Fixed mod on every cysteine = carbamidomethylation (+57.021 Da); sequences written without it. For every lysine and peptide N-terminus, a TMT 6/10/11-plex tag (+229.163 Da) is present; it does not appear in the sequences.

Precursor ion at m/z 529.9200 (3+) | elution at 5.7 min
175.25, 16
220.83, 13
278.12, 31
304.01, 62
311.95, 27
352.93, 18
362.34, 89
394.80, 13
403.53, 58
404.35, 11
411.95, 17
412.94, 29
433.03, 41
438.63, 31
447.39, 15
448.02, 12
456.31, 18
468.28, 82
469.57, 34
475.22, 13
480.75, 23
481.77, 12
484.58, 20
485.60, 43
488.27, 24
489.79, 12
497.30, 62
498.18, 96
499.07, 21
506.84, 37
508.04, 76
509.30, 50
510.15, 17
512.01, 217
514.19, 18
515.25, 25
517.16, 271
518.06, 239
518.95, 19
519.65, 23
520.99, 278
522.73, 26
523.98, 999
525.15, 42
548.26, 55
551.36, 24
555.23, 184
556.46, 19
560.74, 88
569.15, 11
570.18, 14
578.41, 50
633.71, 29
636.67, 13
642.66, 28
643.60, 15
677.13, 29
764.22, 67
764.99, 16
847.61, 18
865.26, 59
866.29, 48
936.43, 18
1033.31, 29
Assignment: THSPATSEDEER
Confidence: firm
Elemental formula: C61[13C]4H103N18[15N]O27
Theoretical neutral mass: 1586.7375 Da
Precursor error: +0.4 ppm
Intensity explained: 65%
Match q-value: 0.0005
Precursor neutral mass: 1586.738 Da
Stretches of unproven order: T1-H2, P4-A5, E11-R12
Fragment matches: b3++ (278.12), y2+ (304.01), b5++ (362.34), b6++ (412.94), b2+ (468.28), b8-H2O++ (512.01), y9++ (517.16), b8++ (520.99), prec-H2O+++ (523.98), y4+ (548.26), b3+ (555.23), y10++ (560.74), b9++ (578.41), b10++ (642.66), y5+ (677.13), y6+ (764.22), y7+ (865.26), y9+ (1033.31)

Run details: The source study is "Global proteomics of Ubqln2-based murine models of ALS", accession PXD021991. Species in the dataset: Homo sapiens and Mus musculus. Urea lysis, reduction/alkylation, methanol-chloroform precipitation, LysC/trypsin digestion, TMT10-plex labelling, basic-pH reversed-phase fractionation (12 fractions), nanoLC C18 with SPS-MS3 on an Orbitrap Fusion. Recorded for this sample: material: hippocampus; tmt channels: Ubqln2 knockout and wild type littermates mixed; method: TMT10-plex SPS-MS3, Orbitrap Fusion; fraction: 4. Peptides were produced with trypsin as the protease. Tandem mass spectra were obtained by CID. Low-resolution MS/MS; allow 0.5 m/z on fragment masses.